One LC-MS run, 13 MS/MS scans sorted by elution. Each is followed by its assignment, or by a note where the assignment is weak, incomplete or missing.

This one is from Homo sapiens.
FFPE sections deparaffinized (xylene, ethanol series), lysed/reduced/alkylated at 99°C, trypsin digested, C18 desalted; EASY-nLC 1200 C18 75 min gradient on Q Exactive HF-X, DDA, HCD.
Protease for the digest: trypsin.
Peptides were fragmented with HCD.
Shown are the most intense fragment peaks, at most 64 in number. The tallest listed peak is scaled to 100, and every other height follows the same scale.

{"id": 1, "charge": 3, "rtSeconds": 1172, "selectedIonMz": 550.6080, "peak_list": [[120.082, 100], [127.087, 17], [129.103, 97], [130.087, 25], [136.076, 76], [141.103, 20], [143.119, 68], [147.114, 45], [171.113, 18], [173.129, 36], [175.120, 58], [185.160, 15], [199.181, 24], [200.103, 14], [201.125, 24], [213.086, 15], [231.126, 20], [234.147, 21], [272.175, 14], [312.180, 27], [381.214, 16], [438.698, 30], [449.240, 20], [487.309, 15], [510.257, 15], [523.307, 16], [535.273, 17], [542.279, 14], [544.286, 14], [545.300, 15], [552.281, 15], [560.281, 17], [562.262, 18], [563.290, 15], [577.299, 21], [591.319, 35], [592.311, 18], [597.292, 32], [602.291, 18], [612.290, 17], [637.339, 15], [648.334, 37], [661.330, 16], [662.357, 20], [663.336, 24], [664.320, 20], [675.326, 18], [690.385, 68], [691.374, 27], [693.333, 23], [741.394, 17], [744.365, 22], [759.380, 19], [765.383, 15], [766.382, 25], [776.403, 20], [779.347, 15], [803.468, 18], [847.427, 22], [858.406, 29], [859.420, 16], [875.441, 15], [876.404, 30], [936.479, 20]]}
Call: KH[Carbamidomethyl]PDASVNFSEFSK - 65% / [Carbamidomethyl]-KHPDASVNFSEFSK - 5% / anything else - 30%
The peaks do not settle the modification site.
Peak identities (best match): imm. F at 120.082, y1-H2O at 129.103, y1-NH3 at 130.087, y1 at 147.114, y2 at 234.147, y3 at 381.214, y4 at 510.257, b4 at 535.273, b10-NH3 2+ at 562.262, y5 at 597.292, y12 2+ at 664.320, b6-H2O at 675.326, b6 at 693.333, y6 at 744.365, y7 at 858.406

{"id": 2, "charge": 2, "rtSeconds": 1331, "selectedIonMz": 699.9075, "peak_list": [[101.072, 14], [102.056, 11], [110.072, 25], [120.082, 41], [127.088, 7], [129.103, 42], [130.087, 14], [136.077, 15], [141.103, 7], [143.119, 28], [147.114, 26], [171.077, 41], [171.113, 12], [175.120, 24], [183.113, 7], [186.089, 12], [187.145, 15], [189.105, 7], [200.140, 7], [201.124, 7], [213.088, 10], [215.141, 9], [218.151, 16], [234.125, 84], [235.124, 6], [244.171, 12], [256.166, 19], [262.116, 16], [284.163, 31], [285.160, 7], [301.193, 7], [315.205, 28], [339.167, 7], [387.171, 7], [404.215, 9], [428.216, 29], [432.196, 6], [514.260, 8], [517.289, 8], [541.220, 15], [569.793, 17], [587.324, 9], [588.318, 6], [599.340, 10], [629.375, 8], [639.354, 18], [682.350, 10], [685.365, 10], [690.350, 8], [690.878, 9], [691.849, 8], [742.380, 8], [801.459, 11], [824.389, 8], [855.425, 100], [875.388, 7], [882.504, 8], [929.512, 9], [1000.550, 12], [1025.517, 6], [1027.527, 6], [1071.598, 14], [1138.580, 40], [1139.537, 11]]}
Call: GQVAK[Methyl]LEAALGEAK - 30% / GQVAKLE[Methyl]AALGEAK - 10% / anything else - 60%
The peaks do not settle the modification site.
Peak identities (best match): imm. Q at 101.072, imm. E at 102.056, y1-H2O at 129.103, y1-NH3 at 130.087, y1 at 147.114, b2 at 186.089, y2-H2O at 200.140, y2-NH3 at 201.124, y2 at 218.151, b3 at 285.160, b4-NH3 at 339.167, y4 at 404.215, y5 at 517.289, b9 at 882.504

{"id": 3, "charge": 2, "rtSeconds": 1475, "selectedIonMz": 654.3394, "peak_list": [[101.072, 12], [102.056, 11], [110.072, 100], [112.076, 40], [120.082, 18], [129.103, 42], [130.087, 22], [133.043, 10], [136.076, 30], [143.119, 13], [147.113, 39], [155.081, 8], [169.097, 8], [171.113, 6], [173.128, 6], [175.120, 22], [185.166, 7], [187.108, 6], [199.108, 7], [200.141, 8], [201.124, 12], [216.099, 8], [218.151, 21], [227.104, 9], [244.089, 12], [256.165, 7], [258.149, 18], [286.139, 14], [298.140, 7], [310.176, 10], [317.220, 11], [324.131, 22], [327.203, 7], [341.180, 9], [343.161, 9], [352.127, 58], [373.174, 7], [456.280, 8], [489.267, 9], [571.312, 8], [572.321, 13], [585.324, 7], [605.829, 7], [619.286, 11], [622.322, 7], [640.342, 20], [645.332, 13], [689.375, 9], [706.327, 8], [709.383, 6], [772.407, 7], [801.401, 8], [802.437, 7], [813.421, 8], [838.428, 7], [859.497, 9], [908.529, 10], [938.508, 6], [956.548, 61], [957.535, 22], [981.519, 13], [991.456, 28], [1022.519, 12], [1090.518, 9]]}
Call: [Formyl]-GEHPGLSIGDVAK - 85% / anything else - 15%
Molecular formula: C56H90N16O20 | Error: +9.6 ppm | Matched intensity: 58%
Peak identities: imm. E at 102.056, imm. H at 110.072, y1-H2O at 129.103, y1-NH3 at 130.087, int. GL-CO at 143.119, y1 at 147.113, int. PG at 155.081, int. GL at 171.113, y2-H2O at 200.141, y2-NH3 at 201.124, y2 at 218.151, int. IGD at 286.139, y3 at 317.220, a3 at 324.131, int. GDVA at 343.161, b3 at 352.127, int. SIGD at 373.174, y5 at 489.267, y6-NH3 at 585.324, b6 at 619.286, precursor-H2O 2+ at 645.332, y7 at 689.375, b7 at 706.327, b8-H2O at 801.401, y9 at 859.497, y10 at 956.548, b10 at 991.456, b11 at 1090.518

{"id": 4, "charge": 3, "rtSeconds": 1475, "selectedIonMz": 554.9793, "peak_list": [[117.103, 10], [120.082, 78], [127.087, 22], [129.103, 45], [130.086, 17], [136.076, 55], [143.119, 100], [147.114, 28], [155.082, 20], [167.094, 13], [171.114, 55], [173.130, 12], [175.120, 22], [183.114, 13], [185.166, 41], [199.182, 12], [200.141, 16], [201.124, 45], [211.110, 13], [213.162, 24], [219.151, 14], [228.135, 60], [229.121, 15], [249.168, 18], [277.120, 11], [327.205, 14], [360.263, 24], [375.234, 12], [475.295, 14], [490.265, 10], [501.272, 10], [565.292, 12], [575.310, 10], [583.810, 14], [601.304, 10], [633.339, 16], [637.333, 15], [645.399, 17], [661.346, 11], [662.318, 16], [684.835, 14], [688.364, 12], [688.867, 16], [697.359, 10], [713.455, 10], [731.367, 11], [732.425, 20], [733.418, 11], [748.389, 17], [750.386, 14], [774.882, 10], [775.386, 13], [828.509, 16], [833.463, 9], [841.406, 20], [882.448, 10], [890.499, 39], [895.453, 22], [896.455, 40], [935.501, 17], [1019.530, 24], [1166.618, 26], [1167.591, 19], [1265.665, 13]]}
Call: AVVQVFEGTSGIDAK[Methyl]K - 85% / anything else - 15%
Molecular formula: C74H123N19O24 | Error: +10.4 ppm | Matched intensity: 55% | Source protein: V-type proton ATPase subunit B, brain isoform (ATP6V1B2, P21281) | Position in protein: 94-109
Peak identities: imm. F at 120.082, y1-H2O at 129.103, y1-NH3 at 130.086, a2 at 143.119, y1 at 147.114, b2 at 171.114, int. VQ-CO at 200.141, int. ID-CO at 201.124, int. VQ at 228.135, int. ID at 229.121, int. FE at 277.120, int. VVQ at 327.205, y3 at 360.263, y4 at 475.295, y10-H2O 2+ at 501.272, y11 2+ at 583.810, y12 2+ at 633.339, y6 at 645.399, y13-H2O 2+ at 688.364, y13-NH3 2+ at 688.867, y13 2+ at 697.359, y7 at 732.425, b15-NH3 2+ at 750.386, y8 at 833.463, y9 at 890.499, y10 at 1019.530, y11 at 1166.618, y12 at 1265.665

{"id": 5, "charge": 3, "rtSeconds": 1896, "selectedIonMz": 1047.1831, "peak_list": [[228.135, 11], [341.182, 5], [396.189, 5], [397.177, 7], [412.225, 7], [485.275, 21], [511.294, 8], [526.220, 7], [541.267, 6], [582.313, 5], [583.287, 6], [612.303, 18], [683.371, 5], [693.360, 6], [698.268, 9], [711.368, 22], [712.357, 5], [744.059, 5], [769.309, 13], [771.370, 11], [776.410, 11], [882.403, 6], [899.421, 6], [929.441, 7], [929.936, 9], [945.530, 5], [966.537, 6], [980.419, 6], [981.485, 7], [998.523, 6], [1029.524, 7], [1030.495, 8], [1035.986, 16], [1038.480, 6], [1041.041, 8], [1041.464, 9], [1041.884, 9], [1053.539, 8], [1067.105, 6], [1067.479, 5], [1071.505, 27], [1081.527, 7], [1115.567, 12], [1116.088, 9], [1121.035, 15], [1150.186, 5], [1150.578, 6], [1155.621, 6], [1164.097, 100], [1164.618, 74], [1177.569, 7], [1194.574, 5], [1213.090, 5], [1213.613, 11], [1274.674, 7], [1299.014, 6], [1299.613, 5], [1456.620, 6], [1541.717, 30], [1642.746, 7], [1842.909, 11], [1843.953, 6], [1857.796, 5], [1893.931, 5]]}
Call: QVADEGDALVAGGVSQTPSYLSC[Carbamidomethyl]K[Methyl]SETEVK - 20% / QVADEGDALVAGGVSQTPSYLSC[Carbamidomethyl]KSE[Methyl]TEVK - 5% / QVADEGDALVAGGVSQTPSYLSC[Carbamidomethyl]KSETE[Methyl]VK - 5% / anything else - 70%
The peaks do not settle the modification site.
Peak identities (best match): b2 at 228.135, b4-H2O at 396.189, b4-NH3 at 397.177, b5-NH3 at 526.220, y9 2+ at 541.267, b7-NH3 at 698.268, b8-NH3 at 769.309, y13 2+ at 771.370, b9 at 899.421, y16 2+ at 929.441, y16 2+ isotope at 929.936, y19 2+ at 1035.986, y20 2+ at 1071.505, y9 at 1081.527, y21 2+ at 1121.035, y10-NH3 at 1177.569, y10 at 1194.574, y23 2+ at 1213.090, y13 at 1541.717

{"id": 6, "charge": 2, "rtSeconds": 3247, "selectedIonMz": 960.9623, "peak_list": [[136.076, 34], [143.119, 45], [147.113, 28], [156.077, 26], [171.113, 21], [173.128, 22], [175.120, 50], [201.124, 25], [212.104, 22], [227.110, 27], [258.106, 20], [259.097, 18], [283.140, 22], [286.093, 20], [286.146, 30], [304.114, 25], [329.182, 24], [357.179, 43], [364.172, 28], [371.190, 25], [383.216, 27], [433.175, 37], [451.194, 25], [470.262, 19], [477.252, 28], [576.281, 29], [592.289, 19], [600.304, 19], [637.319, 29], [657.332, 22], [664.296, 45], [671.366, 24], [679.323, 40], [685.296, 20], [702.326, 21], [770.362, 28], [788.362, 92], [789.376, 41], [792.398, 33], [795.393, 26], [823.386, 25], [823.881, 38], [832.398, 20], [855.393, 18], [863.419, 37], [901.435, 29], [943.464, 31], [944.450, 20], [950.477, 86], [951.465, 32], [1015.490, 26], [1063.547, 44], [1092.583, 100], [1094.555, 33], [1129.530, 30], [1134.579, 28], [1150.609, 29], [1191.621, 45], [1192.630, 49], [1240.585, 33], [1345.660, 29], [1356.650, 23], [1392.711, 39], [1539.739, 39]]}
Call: [Formyl]-STSFNVQDLLPDHEYK - 35% / anything else - 65%
Peak identities: imm. Y at 136.076, y1 at 147.113, b3 at 304.114, b4-H2O at 433.175, y4 at 576.281, b6 at 664.296, y6-H2O at 770.362, y6 at 788.362, y7 at 901.435, y9 at 1129.530, y10-NH3 at 1240.585

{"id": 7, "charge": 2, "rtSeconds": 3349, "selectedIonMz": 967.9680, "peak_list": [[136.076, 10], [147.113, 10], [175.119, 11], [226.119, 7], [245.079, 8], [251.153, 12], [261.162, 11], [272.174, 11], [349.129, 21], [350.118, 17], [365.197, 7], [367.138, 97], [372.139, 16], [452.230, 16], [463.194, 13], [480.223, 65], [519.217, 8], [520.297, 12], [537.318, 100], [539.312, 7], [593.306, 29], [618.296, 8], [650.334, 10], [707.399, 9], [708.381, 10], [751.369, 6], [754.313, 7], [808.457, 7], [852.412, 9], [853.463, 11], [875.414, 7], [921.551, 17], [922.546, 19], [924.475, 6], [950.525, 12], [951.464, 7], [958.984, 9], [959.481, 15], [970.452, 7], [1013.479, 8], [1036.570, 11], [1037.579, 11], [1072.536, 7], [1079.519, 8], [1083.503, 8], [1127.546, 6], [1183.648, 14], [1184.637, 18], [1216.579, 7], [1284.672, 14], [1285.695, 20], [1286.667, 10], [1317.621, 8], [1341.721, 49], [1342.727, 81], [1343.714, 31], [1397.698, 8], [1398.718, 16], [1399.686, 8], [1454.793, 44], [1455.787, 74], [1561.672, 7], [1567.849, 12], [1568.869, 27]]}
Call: [Formyl]-VDEFVTHNLSFDEINK - 35% / anything else - 65%
Peak identities: y1 at 147.113, b3 at 372.139, b4 at 519.217, y7 at 852.412, y9 at 1079.519, b9 at 1083.503, y10 at 1216.579, b11 at 1317.621, y12-H2O at 1398.718, y12-NH3 at 1399.686, b13 at 1561.672

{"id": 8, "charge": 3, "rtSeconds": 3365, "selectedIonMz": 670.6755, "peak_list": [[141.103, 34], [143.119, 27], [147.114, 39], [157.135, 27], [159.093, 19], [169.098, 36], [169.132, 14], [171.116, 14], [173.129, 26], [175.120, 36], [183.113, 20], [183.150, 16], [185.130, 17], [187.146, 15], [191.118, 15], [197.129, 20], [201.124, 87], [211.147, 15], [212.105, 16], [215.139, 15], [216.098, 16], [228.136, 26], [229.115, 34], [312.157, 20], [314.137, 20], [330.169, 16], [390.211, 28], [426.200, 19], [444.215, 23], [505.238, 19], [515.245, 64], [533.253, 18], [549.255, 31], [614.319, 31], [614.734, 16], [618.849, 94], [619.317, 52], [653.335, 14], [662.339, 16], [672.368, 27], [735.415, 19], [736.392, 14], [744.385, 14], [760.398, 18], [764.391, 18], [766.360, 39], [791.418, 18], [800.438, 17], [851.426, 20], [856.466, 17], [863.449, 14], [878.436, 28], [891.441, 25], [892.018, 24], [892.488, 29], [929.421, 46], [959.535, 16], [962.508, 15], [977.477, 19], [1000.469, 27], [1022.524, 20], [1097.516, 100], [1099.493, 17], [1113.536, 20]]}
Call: [Formyl]-TVTNAVVTVPAYFNDSQR - 85% / anything else - 15%
Molecular formula: C88H136N24O30 | Error: +9.6 ppm | Matched intensity: 38% | Source protein: Heat shock cognate 71 kDa protein (HSPA8, P11142) | Position in protein: 138-155
Peak identities: y1 at 175.120, a2 at 201.124, b2 at 229.115, b3-H2O at 312.157, b3 at 330.169, y3 at 390.211, b4-H2O at 426.200, b4 at 444.215, y4 at 505.238, b5 at 515.245, y9 2+ at 549.255, b6 at 614.319, y6 at 766.360, y16 2+ at 891.441, y7 at 929.421, y8 at 1000.469, y9 at 1097.516

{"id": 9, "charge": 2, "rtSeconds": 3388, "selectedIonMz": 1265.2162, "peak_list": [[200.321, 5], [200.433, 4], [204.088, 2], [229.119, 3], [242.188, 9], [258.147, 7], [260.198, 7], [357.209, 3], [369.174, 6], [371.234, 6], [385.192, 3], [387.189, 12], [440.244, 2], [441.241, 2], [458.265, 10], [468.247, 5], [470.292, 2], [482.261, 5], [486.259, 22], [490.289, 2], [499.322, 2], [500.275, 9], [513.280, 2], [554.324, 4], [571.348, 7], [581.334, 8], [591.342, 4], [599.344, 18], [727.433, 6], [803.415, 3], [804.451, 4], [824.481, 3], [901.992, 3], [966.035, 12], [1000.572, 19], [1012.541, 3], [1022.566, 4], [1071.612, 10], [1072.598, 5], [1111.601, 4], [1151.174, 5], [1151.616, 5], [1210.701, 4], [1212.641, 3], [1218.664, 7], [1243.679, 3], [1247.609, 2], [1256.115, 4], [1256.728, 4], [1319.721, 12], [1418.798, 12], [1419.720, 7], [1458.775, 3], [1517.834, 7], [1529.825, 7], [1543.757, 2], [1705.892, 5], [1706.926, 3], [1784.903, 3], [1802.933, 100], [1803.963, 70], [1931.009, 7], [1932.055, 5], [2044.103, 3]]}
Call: VETGVLKPGMVVTFAPVNVTTEVK[Methyl] - 75% / VETGVLKPGMVVTFAPVNVTTE[Methyl]VK - 5% / anything else - 20%
The peaks do not settle the modification site.
Peak identities (best match): b2 at 229.119, y2-H2O at 242.188, int. TGV at 258.147, y2 at 260.198, b4-H2O at 369.174, y3-H2O at 371.234, int. PGMV at 385.192, b4 at 387.189, a5 at 458.265, b5-H2O at 468.247, b5 at 486.259, y4 at 490.289, a6 at 571.348, b6-H2O at 581.334, y5 at 591.342, b6 at 599.344, b7 at 727.433, y7 at 804.451, b8 at 824.481, y17 2+ at 901.992, y18 2+ at 966.035, y9 at 1000.572, b10 at 1012.541, y19 2+ at 1022.566, y10 at 1071.612, b11 at 1111.601, b12 at 1210.701, y11 at 1218.664, y12 at 1319.721, y13 at 1418.798, b14 at 1458.775, y14 at 1517.834, b15 at 1529.825, y16 at 1705.892

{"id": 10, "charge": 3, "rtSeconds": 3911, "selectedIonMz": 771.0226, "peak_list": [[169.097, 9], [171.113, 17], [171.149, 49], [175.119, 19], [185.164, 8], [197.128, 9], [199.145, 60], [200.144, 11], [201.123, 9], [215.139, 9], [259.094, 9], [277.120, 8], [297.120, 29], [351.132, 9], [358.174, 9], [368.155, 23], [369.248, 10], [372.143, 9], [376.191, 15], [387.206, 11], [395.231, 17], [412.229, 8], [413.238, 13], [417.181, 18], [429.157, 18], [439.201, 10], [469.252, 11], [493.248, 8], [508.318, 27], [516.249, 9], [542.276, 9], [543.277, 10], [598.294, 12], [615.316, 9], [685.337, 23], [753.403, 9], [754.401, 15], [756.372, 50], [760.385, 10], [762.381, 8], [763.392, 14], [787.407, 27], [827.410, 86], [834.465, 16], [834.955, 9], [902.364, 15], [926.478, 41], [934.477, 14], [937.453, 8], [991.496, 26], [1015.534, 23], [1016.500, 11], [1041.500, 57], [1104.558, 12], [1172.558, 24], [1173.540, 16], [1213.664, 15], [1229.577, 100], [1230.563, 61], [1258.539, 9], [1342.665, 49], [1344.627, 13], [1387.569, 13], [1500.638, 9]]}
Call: [Formyl]-GNPAAVC[Carbamidomethyl]LLENELDEDMHQK - 40% / anything else - 60%
Peak identities: b3 at 297.120, b4-NH3 at 351.132, b4 at 368.155, y3 at 412.229, b5 at 439.201, y4 at 543.277, y7 at 902.364, y10 at 1258.539, y11 at 1387.569, y12 at 1500.638

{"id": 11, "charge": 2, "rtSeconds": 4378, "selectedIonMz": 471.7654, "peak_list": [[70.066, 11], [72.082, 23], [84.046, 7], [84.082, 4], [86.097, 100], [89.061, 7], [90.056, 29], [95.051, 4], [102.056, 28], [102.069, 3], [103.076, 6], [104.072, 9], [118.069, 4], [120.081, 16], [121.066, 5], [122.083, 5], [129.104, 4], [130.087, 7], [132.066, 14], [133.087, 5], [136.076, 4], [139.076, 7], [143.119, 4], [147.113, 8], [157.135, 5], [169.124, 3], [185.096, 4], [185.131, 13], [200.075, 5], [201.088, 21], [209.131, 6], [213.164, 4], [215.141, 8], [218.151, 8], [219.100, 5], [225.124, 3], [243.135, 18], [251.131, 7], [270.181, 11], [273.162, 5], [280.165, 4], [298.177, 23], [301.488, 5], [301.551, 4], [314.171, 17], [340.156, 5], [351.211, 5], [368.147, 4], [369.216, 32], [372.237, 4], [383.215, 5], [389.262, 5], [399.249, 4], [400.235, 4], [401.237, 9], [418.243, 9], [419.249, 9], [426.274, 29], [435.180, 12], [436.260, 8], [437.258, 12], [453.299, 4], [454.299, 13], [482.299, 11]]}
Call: [Formyl]-VGLALELEA - 90%
Molecular formula: C42H71N9O15 | Error: +9.8 ppm | Matched intensity: 54% | Source protein: Non-selective voltage-gated ion channel VDAC2 (VDAC2, P45880) | Position in protein: 286-294
Peak identities: imm. V at 72.082, imm. E-H2O at 84.046, imm. L/I at 86.097, y1 at 90.056, imm. E at 102.056, int. LA-CO at 157.135, b2 at 185.096, int. LA at 185.131, y2-H2O at 201.088, int. LE-CO at 215.141, y2 at 219.100, int. LE-H2O at 225.124, int. LE at 243.135, a3 at 270.181, b3-H2O at 280.165, b3 at 298.177, y3-H2O at 314.171, b4-H2O at 351.211, b4 at 369.216, b5 at 482.299

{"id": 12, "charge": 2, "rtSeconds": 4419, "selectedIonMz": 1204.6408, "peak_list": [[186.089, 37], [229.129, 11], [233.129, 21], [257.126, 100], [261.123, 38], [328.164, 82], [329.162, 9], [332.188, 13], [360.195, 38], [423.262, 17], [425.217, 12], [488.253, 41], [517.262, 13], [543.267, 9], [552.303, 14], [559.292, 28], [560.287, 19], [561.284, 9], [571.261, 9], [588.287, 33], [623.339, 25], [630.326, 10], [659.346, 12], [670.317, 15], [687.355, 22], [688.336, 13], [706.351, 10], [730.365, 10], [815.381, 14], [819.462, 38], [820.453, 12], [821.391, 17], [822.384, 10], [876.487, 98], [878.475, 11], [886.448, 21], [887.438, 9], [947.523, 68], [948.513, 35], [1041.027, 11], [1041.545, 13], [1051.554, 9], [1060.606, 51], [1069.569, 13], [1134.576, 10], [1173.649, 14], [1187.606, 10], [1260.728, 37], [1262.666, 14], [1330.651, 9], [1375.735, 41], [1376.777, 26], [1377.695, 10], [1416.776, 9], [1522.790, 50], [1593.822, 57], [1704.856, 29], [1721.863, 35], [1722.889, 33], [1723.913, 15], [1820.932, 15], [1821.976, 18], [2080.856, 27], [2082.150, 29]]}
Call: [Carbamidomethyl]-AGAAPYVQAFDSLLAGPVAEYLK - 75% / anything else - 25%
Peak identities: b2 at 186.089, a3 at 229.129, int. PY-CO at 233.129, b3 at 257.126, int. PY at 261.123, b4 at 328.164, int. PYV at 360.195, y3 at 423.262, b5 at 425.217, int. PYVQ at 488.253, y4 at 552.303, int. PYVQA at 559.292, a6 at 560.287, b6 at 588.287, y5 at 623.339, b7 at 687.355, y7 at 819.462, y8 at 876.487, b9 at 886.448, y9 at 947.523, y10 at 1060.606, y12 at 1260.728, b13-H2O at 1330.651, y13 at 1375.735

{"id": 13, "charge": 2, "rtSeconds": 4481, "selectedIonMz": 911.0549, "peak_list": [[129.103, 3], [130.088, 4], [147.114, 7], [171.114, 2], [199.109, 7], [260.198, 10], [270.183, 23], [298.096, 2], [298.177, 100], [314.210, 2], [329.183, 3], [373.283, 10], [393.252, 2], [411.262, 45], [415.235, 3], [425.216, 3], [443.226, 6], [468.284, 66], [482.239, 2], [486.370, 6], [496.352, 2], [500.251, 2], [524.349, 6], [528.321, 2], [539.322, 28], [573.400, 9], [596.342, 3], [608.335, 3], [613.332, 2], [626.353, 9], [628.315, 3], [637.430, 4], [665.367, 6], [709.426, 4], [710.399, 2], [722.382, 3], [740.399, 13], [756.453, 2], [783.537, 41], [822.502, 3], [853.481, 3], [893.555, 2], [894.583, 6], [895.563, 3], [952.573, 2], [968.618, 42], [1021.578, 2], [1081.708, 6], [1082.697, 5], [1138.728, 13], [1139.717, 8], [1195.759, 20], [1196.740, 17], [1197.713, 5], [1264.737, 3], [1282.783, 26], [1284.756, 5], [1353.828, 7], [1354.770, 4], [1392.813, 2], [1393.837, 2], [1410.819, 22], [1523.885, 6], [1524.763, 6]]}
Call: [Formyl]-VAVLGASGGIGQPLSLLLK - 90%
Molecular formula: C83H145N21O24 | Error: +9.9 ppm | Matched intensity: 79% | Source protein: Malate dehydrogenase, mitochondrial (MDH2, P40926) | Position in protein: 27-45
Peak identities: y1-H2O at 129.103, y1-NH3 at 130.088, y1 at 147.114, a2 at 171.114, b2 at 199.109, y2 at 260.198, a3 at 270.183, b3 at 298.177, int. LSL at 314.210, int. LGAS at 329.183, y3 at 373.283, b4-H2O at 393.252, b4 at 411.262, b5 at 468.284, y4 at 486.370, int. PLSLL at 524.349, b6 at 539.322, y5 at 573.400, b7 at 626.353, int. PLSLLL at 637.430, b8-H2O at 665.367, b9-H2O at 722.382, b9 at 740.399, y7 at 783.537, b10 at 853.481, y9 at 968.618, y10 at 1081.708, y11 at 1138.728, y12 at 1195.759, y13 at 1282.783, y14 at 1353.828, y15-H2O at 1392.813